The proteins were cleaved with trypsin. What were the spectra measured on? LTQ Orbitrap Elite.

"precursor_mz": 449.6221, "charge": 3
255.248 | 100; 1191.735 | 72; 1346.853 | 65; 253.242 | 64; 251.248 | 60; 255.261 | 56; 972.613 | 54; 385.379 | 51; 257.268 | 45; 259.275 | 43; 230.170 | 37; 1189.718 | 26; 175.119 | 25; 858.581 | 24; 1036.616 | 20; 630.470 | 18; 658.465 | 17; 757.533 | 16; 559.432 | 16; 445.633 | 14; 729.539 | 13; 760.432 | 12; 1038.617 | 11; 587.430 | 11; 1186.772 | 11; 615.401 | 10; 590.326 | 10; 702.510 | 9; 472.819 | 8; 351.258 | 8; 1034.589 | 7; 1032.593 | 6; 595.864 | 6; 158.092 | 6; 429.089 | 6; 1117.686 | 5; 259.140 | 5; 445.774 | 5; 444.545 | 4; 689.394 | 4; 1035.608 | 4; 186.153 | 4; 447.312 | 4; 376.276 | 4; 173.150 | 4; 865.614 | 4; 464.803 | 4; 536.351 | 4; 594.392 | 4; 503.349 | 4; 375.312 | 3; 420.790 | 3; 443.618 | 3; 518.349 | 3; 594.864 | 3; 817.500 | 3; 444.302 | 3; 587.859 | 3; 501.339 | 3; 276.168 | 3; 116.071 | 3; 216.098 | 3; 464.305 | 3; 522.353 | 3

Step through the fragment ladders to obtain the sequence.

Since the precursor at m/z 449.6221 has charge 3+, its neutral mass is 1345.844 Da.

y ladder, starting at 19.018 for water plus a proton, read from the C-terminus:
y1 175.119: +156.101 = R
y2 276.168: +101.049 = T
y? 590.326: +314.158 = an unread stretch
y? 689.394: +99.068 = V
y? 760.432: +71.038 = A
What is left from the last y ion to MH+: 586.42 = K(+229.16) with the terminal +229.16

b series, read from the N-terminus, beginning at a proton (1.007):
b1 587.430: +586.423 = K(+229.16) with the terminal +229.16
b2 658.465: +71.035 = A
b3 757.533: +99.068 = V
b4 858.581: +101.048 = T

From b 858.581, y 276.168 and the neutral mass: 213.11 = a gap consistent with G + R, or N + V

The steps fix [TMT6plex]-K[TMT6plex]AVT<213.11>TR, where a mass stands for residues that they leave open.

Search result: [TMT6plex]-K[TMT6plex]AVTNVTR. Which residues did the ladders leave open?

NV weighs 213.111, for the gap of 213.11.
Calculated mass 1345.845 Da; observed 1345.844 Da.

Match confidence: very high
Labelled peaks:
precursor 1346.853
intact tag 230.170
y1 175.119
b4 858.581
a2 630.470
b2 658.465
b3 757.533
a1 559.432
a3 729.539
y7 760.432
b1 587.430
y5 590.326
y1-NH3 158.092
y2-NH3 259.140
y6 689.394
b6(2+) 536.351
b4-H2O(2+) 420.790
precursor-H2O(3+) 443.618
y2 276.168